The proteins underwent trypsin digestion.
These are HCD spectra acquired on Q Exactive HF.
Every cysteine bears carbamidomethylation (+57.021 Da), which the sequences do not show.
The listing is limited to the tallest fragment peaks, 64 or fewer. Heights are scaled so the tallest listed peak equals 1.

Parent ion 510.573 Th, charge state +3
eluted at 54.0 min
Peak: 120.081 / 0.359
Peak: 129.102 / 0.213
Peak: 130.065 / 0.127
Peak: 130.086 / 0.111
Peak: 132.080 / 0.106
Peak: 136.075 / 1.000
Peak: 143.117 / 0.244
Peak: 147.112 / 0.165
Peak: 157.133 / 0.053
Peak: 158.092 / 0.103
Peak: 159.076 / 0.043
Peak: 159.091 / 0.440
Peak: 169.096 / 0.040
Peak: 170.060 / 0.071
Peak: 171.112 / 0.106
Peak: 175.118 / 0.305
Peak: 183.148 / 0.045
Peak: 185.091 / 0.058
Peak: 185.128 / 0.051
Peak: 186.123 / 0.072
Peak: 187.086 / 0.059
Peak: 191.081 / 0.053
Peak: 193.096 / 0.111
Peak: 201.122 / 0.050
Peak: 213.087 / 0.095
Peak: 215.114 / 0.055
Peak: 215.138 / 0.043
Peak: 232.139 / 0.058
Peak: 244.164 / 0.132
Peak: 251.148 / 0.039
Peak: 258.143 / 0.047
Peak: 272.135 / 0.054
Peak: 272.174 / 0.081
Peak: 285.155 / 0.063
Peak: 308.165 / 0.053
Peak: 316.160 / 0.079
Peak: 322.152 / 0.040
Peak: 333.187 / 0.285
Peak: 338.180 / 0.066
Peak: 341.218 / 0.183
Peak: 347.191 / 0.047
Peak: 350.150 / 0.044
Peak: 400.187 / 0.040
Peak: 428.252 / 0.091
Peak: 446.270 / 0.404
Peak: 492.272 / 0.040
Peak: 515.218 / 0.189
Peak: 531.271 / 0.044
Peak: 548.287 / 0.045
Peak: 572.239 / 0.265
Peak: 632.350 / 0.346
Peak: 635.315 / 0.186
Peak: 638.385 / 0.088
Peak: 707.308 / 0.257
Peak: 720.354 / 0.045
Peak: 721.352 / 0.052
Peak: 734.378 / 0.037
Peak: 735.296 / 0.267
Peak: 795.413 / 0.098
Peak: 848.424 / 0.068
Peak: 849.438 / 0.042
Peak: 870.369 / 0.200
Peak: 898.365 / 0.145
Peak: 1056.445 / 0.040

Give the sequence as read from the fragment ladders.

Precursor record: m/z 510.573 | charge 3+ | neutral mass 1528.697 Da.

We read the y series from the C-terminus, starting from water plus a proton (19.018):
y1 175.118: +156.100 = R
y2 232.139: +57.021 = G
y3 333.187: +101.048 = T
y4 446.270: +113.083 = L/I
y5 632.350: +186.080 = W
y6 795.413: +163.063 = Y
Step from the last y ion to MH+: 734.29 = a stretch that the mass alone does not identify

The b series goes from the N-terminus, and its starting value is a proton (1.007):
b2 272.135: +271.128 = a gap that may be D + R (this step gives no order)
b3 400.187: +128.052 = Q
b4 515.218: +115.031 = D
b5 572.239: +57.021 = G
b6 735.296: +163.057 = Y
b7 898.365: +163.069 = Y

Reading, N- to C-terminus: [gap 271.128]QDGYYWLTGR (unresolved stretches are given as masses). Read L as L or I.

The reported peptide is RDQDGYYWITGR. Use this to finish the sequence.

RD accounts for the 271.128 gap (calc. 271.128).
Its calculated mass is 1528.706 Da, and the precursor gives 1528.697.

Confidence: near certain
Fragment assignments:
136.075 imm(Y)
158.092 y1-NH3
159.076 TG internal
159.091 imm(W)
175.118 y1
215.114 y2-NH3
215.138 IT internal
232.139 y2
272.135 b2
308.165 y5-NH3^2
316.160 y3-NH3
322.152 YW-CO internal
333.187 y3
350.150 YW internal
400.187 b3
446.270 y4
515.218 b4
572.239 b5
632.350 y5
707.308 a6
735.296 b6
795.413 y6
870.369 a7
898.365 b7